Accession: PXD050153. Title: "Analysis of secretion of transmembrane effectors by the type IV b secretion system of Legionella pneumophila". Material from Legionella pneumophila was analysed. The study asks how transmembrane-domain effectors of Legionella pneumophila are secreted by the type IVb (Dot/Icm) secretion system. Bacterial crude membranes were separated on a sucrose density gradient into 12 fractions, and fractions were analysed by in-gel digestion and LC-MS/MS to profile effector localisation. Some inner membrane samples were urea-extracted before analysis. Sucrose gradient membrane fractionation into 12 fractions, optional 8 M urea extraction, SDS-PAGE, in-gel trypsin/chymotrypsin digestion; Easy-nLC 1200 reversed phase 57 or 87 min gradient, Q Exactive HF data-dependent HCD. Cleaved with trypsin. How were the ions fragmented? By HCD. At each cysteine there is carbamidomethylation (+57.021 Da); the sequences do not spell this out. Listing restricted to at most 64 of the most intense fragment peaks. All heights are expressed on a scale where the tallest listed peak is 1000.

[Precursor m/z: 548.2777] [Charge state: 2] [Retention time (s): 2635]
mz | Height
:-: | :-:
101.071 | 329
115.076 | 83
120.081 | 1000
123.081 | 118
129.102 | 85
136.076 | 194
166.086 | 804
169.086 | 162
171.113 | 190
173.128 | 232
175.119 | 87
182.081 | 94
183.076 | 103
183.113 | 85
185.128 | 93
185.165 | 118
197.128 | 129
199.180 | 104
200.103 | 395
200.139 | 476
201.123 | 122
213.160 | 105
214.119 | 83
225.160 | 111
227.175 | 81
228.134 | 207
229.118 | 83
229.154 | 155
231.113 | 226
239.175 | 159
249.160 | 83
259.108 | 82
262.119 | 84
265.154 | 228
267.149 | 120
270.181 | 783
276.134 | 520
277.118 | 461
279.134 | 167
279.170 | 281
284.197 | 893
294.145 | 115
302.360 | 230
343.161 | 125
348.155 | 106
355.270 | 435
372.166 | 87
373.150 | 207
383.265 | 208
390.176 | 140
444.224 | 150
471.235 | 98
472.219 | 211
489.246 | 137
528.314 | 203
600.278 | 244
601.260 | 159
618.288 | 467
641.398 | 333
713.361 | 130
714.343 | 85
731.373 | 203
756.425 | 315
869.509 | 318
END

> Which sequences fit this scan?
  QFNVEIAQF 0.99

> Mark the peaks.
101.071 (a1), 120.081 (imm(F)), 166.086 (y1), 259.108 (b2-NH3), 276.134 (b2), 277.118 (y2-NH3), 294.145 (y2), 343.161 (internal-NVE), 348.155 (y3-NH3), 372.166 (b3-H2O), 373.150 (b3-NH3), 390.176 (b3), 471.235 (b4-H2O), 472.219 (b4-NH3), 489.246 (b4), 600.278 (b5-H2O), 601.260 (b5-NH3), 618.288 (b5), 713.361 (b6-H2O), 714.343 (b6-NH3), 731.373 (b6)